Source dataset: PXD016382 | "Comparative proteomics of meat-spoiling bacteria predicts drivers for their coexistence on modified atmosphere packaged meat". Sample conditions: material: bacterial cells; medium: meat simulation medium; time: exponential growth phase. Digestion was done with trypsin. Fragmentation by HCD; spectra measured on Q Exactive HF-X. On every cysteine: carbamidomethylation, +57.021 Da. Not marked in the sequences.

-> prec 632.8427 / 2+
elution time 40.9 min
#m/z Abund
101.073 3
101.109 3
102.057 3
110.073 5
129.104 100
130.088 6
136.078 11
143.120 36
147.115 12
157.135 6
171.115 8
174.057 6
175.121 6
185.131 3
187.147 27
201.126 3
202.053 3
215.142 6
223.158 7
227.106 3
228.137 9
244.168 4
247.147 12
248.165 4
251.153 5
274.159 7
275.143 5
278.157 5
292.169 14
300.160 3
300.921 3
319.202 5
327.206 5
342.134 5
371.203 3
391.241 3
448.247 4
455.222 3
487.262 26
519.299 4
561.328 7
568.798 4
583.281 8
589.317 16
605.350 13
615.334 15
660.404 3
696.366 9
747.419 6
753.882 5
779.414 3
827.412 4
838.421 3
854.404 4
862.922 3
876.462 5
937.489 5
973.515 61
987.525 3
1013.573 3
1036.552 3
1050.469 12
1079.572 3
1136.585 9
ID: KYPEDIQLMK, 99%
Calculated monoisotopic mass: 1263.6533 Da | Intensity explained: 53% | Cleavages seen: 8 of 9 | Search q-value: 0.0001
Fragment assignments:
m/z 101.073: immonium Q
m/z 101.109: a1
m/z 102.057: immonium E
m/z 129.104: y1-H2O
m/z 130.088: y1-NH3
m/z 136.078: immonium Y
m/z 147.115: y1
m/z 274.159: b2-H2O
m/z 275.143: b2-NH3
m/z 278.157: y2
m/z 292.169: b2
m/z 342.134: int(PED)
m/z 391.241: y3
m/z 455.222: int(PEDI)
m/z 487.262: y8++
m/z 519.299: y4
m/z 568.798: y9++
m/z 583.281: int(PEDIQ)
m/z 696.366: int(PEDIQL)
m/z 747.419: y6
m/z 876.462: y7
m/z 973.515: y8
m/z 987.525: b8
m/z 1136.585: y9